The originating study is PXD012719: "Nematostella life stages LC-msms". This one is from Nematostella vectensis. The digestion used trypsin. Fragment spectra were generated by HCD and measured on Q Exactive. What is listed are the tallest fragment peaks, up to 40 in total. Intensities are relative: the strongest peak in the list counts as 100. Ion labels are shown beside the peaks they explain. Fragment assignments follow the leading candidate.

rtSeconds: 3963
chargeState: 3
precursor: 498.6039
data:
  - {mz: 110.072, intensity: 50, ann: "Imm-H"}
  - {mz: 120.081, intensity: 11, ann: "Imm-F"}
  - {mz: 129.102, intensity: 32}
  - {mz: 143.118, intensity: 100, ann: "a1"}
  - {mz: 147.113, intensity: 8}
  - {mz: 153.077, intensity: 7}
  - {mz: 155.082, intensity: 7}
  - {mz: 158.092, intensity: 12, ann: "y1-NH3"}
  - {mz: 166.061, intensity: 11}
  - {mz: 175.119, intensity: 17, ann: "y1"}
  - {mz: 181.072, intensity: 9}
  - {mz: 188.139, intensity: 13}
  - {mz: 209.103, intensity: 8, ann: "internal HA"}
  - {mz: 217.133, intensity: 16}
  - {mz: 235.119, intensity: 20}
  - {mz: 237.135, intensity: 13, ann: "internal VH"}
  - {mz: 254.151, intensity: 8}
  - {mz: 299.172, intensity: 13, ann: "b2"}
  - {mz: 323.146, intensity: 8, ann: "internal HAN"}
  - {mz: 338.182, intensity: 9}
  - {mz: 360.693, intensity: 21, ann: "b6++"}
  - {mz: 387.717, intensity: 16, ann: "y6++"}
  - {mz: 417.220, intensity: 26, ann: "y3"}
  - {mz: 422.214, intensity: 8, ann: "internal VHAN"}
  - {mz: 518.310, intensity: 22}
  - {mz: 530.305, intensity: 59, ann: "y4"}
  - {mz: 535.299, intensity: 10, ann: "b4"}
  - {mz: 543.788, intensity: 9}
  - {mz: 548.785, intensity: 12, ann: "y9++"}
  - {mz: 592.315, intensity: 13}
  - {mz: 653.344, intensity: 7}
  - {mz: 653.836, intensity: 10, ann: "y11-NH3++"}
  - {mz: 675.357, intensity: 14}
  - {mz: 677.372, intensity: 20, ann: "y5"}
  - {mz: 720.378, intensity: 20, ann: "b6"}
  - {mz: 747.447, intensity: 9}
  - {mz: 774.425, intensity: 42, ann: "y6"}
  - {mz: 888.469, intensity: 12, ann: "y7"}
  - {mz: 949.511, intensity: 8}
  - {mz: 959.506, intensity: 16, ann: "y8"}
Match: (cam)-IQVHANPFLQNR
Match probability: 0.70
Precursor neutral mass: 1492.790 Da